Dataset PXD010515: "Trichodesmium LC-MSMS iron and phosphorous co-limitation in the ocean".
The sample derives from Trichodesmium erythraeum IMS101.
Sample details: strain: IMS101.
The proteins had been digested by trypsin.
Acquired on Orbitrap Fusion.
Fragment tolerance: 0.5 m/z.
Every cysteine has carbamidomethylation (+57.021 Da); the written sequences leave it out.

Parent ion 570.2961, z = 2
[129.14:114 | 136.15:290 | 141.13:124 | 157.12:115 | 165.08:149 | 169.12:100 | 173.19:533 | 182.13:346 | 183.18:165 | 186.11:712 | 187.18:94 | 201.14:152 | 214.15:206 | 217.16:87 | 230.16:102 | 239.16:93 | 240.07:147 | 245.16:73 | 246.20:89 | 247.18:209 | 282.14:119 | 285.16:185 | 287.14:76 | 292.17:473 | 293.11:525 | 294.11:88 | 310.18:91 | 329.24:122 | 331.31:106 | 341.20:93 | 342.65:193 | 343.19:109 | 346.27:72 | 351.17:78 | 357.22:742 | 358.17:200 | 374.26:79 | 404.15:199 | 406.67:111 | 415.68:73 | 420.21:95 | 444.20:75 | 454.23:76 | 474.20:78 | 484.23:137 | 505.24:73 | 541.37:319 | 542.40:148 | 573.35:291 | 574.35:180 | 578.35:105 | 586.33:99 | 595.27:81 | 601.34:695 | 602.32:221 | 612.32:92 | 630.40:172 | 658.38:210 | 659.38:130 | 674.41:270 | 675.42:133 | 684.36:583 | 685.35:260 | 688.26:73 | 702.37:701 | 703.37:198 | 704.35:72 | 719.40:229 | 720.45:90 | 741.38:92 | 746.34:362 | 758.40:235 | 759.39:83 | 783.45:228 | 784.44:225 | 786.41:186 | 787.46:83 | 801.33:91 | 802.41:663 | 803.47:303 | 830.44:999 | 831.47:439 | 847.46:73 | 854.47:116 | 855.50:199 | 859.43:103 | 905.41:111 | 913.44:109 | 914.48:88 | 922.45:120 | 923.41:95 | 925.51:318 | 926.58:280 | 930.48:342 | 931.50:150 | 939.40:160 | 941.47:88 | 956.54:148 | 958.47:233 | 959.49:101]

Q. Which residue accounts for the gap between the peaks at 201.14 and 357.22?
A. The spacing comes out at 156.08. That corresponds to arginine (R), residue mass 156.10.

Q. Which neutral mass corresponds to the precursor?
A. Using (m/z − 1.00728) × 2, the mass is 1138.578 Da.

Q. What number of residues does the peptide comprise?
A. 9 residues long.

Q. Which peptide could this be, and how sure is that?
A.
1. TVRPFTQQY | firm, 99%

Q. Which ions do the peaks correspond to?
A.
ion	m/z
imm Y	136.15
a2	173.19
y1	182.13
b2	201.14
y2-NH3	293.11
y2	310.18
a3	329.24
b3	357.22
b3 13C	358.17
b7^2	415.68
y3-H2O	420.21
b4	454.23
b5	601.34
b5 13C	602.32
b6-H2O	684.36
b6	702.37
b6 13C	703.37
y6	783.45
b7	830.44
b7 13C	831.47
y7-NH3	922.45
y7	939.40
b8-NH3	941.47
b8	958.47
b8 13C	959.49